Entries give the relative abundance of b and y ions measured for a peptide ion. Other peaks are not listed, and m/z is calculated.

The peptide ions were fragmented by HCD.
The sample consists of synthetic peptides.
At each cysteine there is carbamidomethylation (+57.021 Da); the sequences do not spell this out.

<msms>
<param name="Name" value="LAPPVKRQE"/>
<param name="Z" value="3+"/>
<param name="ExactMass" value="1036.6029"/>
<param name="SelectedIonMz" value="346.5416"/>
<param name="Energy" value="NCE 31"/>
<mass_to_charge>148.060 185.128 330.195 378.722 427.248 432.220 462.767 560.315 659.383 756.436</mass_to_charge>
<ab>20 140 40 1000 840 70 50 310 250 1000</ab>
<annotation>"y1" "b2" "y5++" "y6++" "y7++" "y3" "y8++" "y4" "y5" "y6"</annotation>
</msms>

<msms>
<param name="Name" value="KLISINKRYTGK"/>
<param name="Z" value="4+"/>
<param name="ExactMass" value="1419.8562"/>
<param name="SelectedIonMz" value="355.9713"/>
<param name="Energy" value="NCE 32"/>
<mass_to_charge>147.113 204.134 242.186 305.182 312.677 327.194 355.270 376.724 433.746 442.302 468.245 490.288 533.804 555.386 590.346 624.346 752.441 866.484 979.568 1066.600</mass_to_charge>
<ab>290 406 116 145 116 14 145 261 797 290 130 217 1000 29 188 435 333 580 43 43</ab>
<annotation>"y1" "y2" "b2" "y3" "y5++" "y8+++" "b3" "y6++" "y7++" "b4" "y4" "y8++" "y9++" "b5" "y10++" "y5" "y6" "y7" "y8" "y9"</annotation>
</msms>

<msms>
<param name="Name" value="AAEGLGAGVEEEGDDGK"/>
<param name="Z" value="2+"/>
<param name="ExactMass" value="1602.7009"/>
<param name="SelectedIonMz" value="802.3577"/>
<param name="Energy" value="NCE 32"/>
<mass_to_charge>143.081 147.113 204.134 272.124 319.161 329.146 434.188 442.230 491.210 499.251 620.252 638.289 749.295 878.337 977.406 1034.427 1105.464 1162.486 1275.570 1332.591 1461.634</mass_to_charge>
<ab>320 50 160 100 160 200 70 50 320 60 220 20 230 400 120 690 240 1000 80 170 40</ab>
<annotation>"b2" "y1" "y2" "b3" "y3" "b4" "y4" "b5" "y5" "b6" "y6" "y13++" "y7" "y8" "y9" "y10" "y11" "y12" "y13" "y14" "y15"</annotation>
</msms>

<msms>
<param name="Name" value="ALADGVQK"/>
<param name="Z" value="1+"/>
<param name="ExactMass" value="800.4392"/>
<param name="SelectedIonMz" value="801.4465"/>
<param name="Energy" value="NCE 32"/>
<mass_to_charge>185.128 275.171 371.193 374.240 428.214 431.261 527.282 546.288 617.325</mass_to_charge>
<ab>250 760 160 240 360 1000 300 490 530</ab>
<annotation>"b2" "y2" "b4" "y3" "b5" "y4" "b6" "y5" "y6"</annotation>
</msms>

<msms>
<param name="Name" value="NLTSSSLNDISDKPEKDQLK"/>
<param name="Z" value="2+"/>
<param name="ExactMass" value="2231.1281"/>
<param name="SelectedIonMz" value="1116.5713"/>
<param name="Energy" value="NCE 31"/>
<mass_to_charge>147.113 228.134 260.197 329.182 388.255 416.214 503.282 590.278 631.377 703.362 857.473 865.452 908.968 932.432 952.484 985.568 986.977 1003.008 1043.519 1045.516 1059.550 1187.627 1247.575 1300.711 1415.738 1529.781 1601.765 1642.865 1729.897 1816.929</mass_to_charge>
<ab>78 569 78 255 235 59 216 98 216 78 1000 59 137 216 137 588 78 333 118 78 78 471 59 294 137 235 59 118 137 78</ab>
<annotation>"y1" "b2" "y2" "b3" "y3" "b4" "y4" "b6" "y5" "b7" "y7" "y15++" "y16++" "b9" "y17++" "y8" "b18++" "y18++" "b19++" "b10" "y19++" "y10" "b12" "y11" "y12" "y13" "b15" "y14" "y15" "y16"</annotation>
</msms>

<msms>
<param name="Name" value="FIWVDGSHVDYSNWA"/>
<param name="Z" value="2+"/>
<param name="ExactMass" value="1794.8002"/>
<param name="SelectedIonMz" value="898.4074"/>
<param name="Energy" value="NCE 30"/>
<mass_to_charge>261.160 276.134 390.177 447.239 496.217 546.307 805.388 942.447 991.427 1041.515 1078.459 1135.480 1156.542 1250.507 1319.605 1349.576 1406.638 1520.680 1535.655</mass_to_charge>
<ab>853 1000 74 735 427 147 59 250 88 338 59 118 427 279 294 265 206 882 309</ab>
<annotation>"b2" "y2" "y3" "b3" "y8++" "b4" "b7" "b8" "y8" "b9" "y9" "y10" "b10" "y11" "b11" "y12" "b12" "b13" "y13"</annotation>
</msms>

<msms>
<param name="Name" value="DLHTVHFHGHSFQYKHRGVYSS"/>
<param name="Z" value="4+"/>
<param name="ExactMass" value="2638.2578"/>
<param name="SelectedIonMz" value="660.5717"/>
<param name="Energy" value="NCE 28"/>
<mass_to_charge>106.050 193.082 229.118 356.145 366.177 403.201 467.249 494.243 515.245 522.754 548.780 551.602 566.293 591.284 597.289 612.810 646.312 668.336 686.344 691.998 703.352 725.021 729.860 758.703 762.047 772.363 798.389 804.390 805.395 816.402 826.900 845.412 850.421 853.895 895.430</mass_to_charge>
<ab>318 273 136 91 409 273 45 136 91 91 91 91 91 91 500 364 364 91 136 318 136 182 91 1000 182 182 318 682 500 227 364 182 91 136 227</ab>
<annotation>"y1" "y2" "b2" "y3" "b3" "y7++" "y8++" "b8++" "b13+++" "b9++" "y9++" "y14+++" "b5" "b10++" "y15+++" "y10++" "y16+++" "y6" "y11++" "y17+++" "b6" "y18+++" "y12++" "y19+++" "b19+++" "b13++" "y13++" "y20+++" "y7" "b20+++" "y14++" "b21+++" "b7" "b14++" "y15++"</annotation>
</msms>

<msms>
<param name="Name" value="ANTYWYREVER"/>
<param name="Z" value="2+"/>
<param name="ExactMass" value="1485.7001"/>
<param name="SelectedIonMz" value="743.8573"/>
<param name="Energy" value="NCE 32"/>
<mass_to_charge>175.119 287.135 304.162 344.690 403.230 426.222 450.198 519.262 532.273 592.280 600.793 636.278 651.317 708.339 799.341 851.437 955.442 1037.516 1084.485 1183.553 1312.596</mass_to_charge>
<ab>1000 480 70 10 270 40 70 90 170 50 100 80 120 70 10 40 60 40 140 330 400</ab>
<annotation>"y1" "b3" "y2" "y5++" "y3" "y6++" "b4" "y7++" "y4" "b9++" "y8++" "b5" "y9++" "y10++" "b6" "y6" "b7" "y7" "b8" "b9" "b10"</annotation>
</msms>

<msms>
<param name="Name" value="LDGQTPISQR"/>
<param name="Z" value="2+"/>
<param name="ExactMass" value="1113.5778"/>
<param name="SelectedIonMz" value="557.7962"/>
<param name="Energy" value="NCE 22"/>
<mass_to_charge>175.119 229.118 286.140 300.677 351.201 390.210 414.198 443.741 501.254 503.294 515.246 600.346 701.394 725.383 829.453 886.474 940.473 1001.501</mass_to_charge>
<ab>40 170 30 10 10 170 160 140 60 20 230 1000 410 40 30 170 10 70</ab>
<annotation>"y1" "b2" "b3" "y5++" "y6++" "y3" "b4" "y8++" "y9++" "y4" "b5" "y5" "y6" "b7" "y7" "y8" "b9" "y9"</annotation>
</msms>

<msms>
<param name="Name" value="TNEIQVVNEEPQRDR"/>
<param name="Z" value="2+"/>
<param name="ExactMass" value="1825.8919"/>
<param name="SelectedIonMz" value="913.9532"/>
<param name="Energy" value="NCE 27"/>
<mass_to_charge>175.119 216.098 290.146 345.140 458.225 586.283 621.315 671.358 685.352 741.887 784.420 800.401 806.408 863.429 1027.505 1142.555 1652.787</mass_to_charge>
<ab>1000 170 120 360 220 230 140 850 440 960 130 440 180 120 200 140 650</ab>
<annotation>"y1" "b2" "y2" "b3" "b4" "b5" "y10++" "y5" "b6" "y12++" "b7" "y6" "y13++" "y14++" "b9" "y9" "b14"</annotation>
</msms>

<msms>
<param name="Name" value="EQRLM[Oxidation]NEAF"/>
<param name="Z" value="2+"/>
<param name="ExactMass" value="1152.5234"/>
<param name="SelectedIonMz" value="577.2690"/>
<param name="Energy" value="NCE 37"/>
<mass_to_charge>166.086 237.123 258.108 264.150 337.668 394.690 414.210 459.211 527.294 674.329 788.372 917.415 988.452</mass_to_charge>
<ab>1000 240 40 20 20 40 200 40 110 310 340 370 140</ab>
<annotation>"y1" "y2" "b2" "b4++" "b5++" "b6++" "b3" "b7++" "b4" "b5" "b6" "b7" "b8"</annotation>
</msms>

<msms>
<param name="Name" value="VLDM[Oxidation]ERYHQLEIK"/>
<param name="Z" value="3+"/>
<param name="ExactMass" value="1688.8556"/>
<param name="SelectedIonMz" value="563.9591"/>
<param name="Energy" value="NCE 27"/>
<mass_to_charge>147.113 213.160 260.197 594.777 608.328 630.382 651.319 681.845 715.840 739.359 772.382 795.901</mass_to_charge>
<ab>87 130 174 65 43 43 43 109 304 1000 22 522</ab>
<annotation>"y1" "b2" "y2" "b9++" "y9++" "y5" "b10++" "y10++" "b11++" "y11++" "b12++" "y12++"</annotation>
</msms>